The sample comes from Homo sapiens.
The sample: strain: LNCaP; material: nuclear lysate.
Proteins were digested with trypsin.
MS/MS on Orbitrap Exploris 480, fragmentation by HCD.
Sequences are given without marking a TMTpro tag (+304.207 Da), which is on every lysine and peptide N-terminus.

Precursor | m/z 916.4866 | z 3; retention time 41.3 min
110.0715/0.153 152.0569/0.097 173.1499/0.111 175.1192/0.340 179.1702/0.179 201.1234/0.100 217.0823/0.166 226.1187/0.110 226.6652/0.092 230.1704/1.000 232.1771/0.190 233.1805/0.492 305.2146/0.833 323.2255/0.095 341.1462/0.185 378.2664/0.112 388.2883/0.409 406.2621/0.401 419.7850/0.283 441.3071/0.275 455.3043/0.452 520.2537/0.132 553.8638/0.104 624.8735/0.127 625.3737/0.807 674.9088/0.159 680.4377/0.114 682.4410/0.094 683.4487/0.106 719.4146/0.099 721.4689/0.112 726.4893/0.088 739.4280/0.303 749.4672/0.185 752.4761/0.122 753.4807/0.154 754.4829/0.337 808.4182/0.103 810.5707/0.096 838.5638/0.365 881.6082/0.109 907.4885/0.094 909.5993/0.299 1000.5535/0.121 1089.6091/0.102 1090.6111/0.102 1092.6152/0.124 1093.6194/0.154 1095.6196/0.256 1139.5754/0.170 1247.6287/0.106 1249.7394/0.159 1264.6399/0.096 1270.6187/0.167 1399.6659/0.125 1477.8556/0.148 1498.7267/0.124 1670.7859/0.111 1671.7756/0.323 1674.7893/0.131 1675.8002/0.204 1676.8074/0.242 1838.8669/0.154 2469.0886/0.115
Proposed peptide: TKAPQDVEMKDLEDES, 90%
Modifications: only the fixed ones | Theoretical neutral mass: 2746.4517 Da | Precursor mass error: -5.0 ppm | Backbone bonds with an ion: 7 of 15 | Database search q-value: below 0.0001 | Precursor neutral mass: 2746.438 Da
Fragment ions:
- y2-18, 217.0823
- whole tag, 305.2146
- internal PQD, 341.1462
- a1, 378.2664
- b1, 406.2621
- b2^2, 419.7850
- b3^2, 455.3043
- b6^2, 625.3737
- b7^2, 674.9088
- b8^2, 739.4280
- internal EMKD, 808.4182
- a2, 810.5707
- b2, 838.5638
- a3, 881.6082
- b3, 909.5993
- y7, 1139.5754
- b6, 1249.7394
- y8, 1270.6187
- y9, 1399.6659
- b8, 1477.8556
- y10, 1498.7267
- y13, 1838.8669